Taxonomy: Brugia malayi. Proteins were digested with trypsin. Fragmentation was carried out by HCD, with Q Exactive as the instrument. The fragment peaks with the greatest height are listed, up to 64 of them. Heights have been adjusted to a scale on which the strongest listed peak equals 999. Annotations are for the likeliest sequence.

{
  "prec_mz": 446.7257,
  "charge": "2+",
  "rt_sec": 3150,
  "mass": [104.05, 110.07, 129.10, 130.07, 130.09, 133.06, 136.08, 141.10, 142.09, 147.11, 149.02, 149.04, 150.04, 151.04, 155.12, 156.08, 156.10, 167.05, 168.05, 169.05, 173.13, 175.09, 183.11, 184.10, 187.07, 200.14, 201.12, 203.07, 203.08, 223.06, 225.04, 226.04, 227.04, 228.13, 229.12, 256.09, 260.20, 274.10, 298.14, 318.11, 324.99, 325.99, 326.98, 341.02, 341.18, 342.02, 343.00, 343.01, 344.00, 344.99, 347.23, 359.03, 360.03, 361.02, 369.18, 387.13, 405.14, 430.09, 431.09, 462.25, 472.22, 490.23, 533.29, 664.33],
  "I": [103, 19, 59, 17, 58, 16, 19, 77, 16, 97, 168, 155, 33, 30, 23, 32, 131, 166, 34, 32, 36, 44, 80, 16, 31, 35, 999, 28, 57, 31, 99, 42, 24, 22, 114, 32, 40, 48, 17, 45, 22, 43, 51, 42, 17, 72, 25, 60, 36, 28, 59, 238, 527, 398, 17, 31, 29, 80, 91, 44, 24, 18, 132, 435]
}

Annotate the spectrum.
104.05  Imm-M
129.10  y1-H2O
130.09  y1-NH3
147.11  y1
201.12  a2
229.12  b2
256.09  int. ADS-H2O
260.20  y2
274.10  int. ADS
318.11  int. MAD
347.23  y3
405.14  int. MADS
462.25  y4
533.29  y5
664.33  y6

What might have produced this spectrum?
#1 DIMADSLK (secure, 99%)

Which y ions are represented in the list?
y1, y2, y3, y4, y5 and y6.

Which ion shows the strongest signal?
The peak at m/z 201.12 comes from a2, that is, the first 2 residues (DI), charge 1+, minus CO.

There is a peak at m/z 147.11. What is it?
The signal at m/z 147.11 is annotated y1: the last residue (K), charge 1+.